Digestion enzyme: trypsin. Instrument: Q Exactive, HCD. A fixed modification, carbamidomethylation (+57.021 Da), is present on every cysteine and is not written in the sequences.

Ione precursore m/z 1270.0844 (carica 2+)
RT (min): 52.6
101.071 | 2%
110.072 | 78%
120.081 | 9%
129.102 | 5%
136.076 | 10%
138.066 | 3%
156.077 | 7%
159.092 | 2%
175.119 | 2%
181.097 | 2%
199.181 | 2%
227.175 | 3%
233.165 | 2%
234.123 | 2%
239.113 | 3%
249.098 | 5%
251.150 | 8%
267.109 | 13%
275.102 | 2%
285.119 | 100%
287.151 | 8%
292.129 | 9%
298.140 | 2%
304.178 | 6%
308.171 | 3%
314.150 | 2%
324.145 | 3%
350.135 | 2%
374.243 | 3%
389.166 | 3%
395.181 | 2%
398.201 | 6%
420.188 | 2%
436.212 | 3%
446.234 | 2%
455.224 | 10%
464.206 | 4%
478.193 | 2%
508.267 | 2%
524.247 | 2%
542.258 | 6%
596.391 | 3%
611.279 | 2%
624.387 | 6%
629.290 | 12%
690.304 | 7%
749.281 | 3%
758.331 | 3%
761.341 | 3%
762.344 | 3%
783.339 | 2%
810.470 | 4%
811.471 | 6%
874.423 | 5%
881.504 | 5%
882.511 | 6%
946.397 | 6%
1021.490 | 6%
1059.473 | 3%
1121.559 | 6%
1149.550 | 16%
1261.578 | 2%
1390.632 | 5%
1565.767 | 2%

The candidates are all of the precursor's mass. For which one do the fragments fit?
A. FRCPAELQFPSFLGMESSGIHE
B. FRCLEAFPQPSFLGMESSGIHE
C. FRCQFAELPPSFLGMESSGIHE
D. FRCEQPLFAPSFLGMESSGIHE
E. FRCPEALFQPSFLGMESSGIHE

E. Totals of matched b and y ions: 14 for A, 13 for B, 12 for C, 12 for D and 16 for E.

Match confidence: 0.90
Fragment annotation:
ion	m/z
immonium Q	101.071
immonium H	110.072
immonium F	120.081
IH internal	251.150
y_2-H2O	267.109
y_2	285.119
b_2-NH3	287.151
PEA internal	298.140
b_2	304.178
GIH internal	308.171
y_3	398.201
a_3	436.212
y_4	455.224
b_3	464.206
y_5-H2O	524.247
y_5	542.258
y_6-H2O	611.279
y_6	629.290
b_5	690.304
y_7	758.331
b_6	761.341
b_7	874.423
y_9	946.397
b_8	1021.490
y_10	1059.473
a_9	1121.559
b_9	1149.550
precursor-NH3²⁺	1261.578
y_13	1390.632